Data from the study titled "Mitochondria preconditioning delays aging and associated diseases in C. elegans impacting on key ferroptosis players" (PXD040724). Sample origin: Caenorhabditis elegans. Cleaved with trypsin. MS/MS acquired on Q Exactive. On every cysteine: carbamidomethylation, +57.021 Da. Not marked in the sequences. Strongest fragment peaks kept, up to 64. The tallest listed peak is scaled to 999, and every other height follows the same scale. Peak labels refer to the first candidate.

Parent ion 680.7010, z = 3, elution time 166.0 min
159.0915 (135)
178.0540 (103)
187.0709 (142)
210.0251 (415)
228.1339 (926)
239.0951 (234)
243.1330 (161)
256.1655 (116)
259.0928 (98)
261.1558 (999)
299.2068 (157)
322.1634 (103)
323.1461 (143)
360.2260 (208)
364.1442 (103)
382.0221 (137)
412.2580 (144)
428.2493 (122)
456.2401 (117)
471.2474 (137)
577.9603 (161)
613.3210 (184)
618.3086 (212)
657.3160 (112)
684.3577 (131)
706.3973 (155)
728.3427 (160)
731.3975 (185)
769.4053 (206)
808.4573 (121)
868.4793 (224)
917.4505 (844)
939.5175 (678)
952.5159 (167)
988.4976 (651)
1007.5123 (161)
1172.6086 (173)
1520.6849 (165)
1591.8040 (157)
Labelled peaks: 261.1558 is y2 +KN; 360.2260 is y3 +V; 618.3086 is y5 +EE; 731.3975 is y6 +I; 917.4505 is y8 +GE; 988.4976 is y9 +A; 1172.6086 is y11 +AI; 228.1339 is b3 +GGL; 456.2401 is b5 +VE; 769.4053 is b8 +IEA; 868.4793 is b9 +V; 939.5175 is b10 +A; 471.2474 is y4-H2O; 428.2493 is a5; 187.0709 is internal GE; 243.1330 is internal EI; 256.1655 is internal AIA; 259.0928 is internal EE
Peptide matches: {"GGLVEIEAVAIAGEIEEVKN": "confident"}
Mass error: +1.2 ppm
Backbone bonds with an ion: 11 of 19
From protein: RutC family protein C23G10.2 (C23G10.2, Q10121)
Location: 152-171
Organism: Caenorhabditis elegans
Observed mass: 2039.081 Da
Order not shown by the fragments: G1-L3, V4-E5, I6-A8, G13-E14, K19-N20